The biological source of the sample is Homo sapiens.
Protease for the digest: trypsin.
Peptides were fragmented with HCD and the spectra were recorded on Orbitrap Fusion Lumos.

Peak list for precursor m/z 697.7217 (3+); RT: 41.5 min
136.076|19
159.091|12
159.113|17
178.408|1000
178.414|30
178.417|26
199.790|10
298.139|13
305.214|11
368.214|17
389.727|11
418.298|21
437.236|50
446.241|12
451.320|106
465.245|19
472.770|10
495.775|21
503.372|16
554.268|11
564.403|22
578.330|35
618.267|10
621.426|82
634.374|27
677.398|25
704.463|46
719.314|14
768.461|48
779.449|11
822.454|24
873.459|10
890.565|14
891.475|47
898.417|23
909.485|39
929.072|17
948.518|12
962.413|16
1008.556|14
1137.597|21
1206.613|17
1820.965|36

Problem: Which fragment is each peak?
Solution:
y(1): 451.320
y(2): 564.403
y(3): 621.426
y(4): 768.461
b(1): 418.298
b(3): 634.374
b(5): 822.454
b(6): 909.485
b(7): 1008.556
b(8): 1137.597
y(4)-CH4SO: 704.463
y(6)-CH4SO: 890.565
b(6)-H2O: 891.475
b(9)-H2O: 1206.613
cleaved tag: 305.214

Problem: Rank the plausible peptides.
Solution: {"(tmtpro)-ISETSSVESVM(ox)GIK(tmtpro)": "secure"}